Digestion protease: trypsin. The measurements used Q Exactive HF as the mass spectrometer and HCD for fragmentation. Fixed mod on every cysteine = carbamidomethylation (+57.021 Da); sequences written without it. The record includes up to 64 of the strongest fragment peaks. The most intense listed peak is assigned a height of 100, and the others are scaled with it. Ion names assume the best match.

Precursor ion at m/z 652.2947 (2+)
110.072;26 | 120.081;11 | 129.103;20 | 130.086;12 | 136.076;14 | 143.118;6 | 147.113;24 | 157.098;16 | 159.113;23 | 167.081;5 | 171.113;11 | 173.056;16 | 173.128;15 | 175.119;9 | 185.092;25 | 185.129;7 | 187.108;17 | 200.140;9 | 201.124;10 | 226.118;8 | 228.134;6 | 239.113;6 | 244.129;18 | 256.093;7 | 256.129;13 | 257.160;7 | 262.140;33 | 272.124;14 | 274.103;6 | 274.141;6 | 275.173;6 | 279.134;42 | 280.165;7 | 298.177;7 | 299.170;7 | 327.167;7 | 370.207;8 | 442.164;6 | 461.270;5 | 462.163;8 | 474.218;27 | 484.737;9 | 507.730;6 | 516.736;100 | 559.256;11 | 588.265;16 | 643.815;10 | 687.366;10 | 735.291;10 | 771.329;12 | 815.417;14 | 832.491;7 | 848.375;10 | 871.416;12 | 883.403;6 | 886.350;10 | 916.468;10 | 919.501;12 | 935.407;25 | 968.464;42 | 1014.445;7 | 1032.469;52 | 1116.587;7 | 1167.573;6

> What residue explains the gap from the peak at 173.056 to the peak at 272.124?
A gap of 99.068 fits valine (V), residue mass 99.068.

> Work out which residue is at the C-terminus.
Lysine, written K.

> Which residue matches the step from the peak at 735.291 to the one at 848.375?
It works out to 113.084, which fits leucine or isoleucine (L/I) (residue mass 113.084).

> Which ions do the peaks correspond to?
y1 +K = 147.113, y2 +D = 262.140, y4 +PD = 474.218, y5 +N = 588.265, y6 +M(+15.99) = 735.291, y7 +I = 848.375, y8 +S = 935.407, y9 +P = 1032.469, y9++ = 516.736, b2 +DG = 173.056, b3 +V = 272.124, y1-H2O = 129.103, y1-NH3 = 130.086, y8-CH4SO = 871.416, y9-CH4SO = 968.464, y9-H2O = 1014.445, y9-CH4SO++ = 484.737, y9-H2O++ = 507.730, a3 = 244.129, int. PSI-H2O = 280.165, int. PSI = 298.177, int. PSIM(+15.99)N = 559.256

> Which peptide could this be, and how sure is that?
{"DGVPSIM(+15.99)NPDDK": 0.99}

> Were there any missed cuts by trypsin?
The peptide contains none.

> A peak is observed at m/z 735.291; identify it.
At m/z 735.291: y6, corresponding to the last 6 residues (MNPDDK), charge 1+.

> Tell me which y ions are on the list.
y1, y2, y4, y5, y6, y7, y8 and y9.

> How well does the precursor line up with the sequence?
m/z calculated: 652.2954. Resulting error: -1.0 ppm.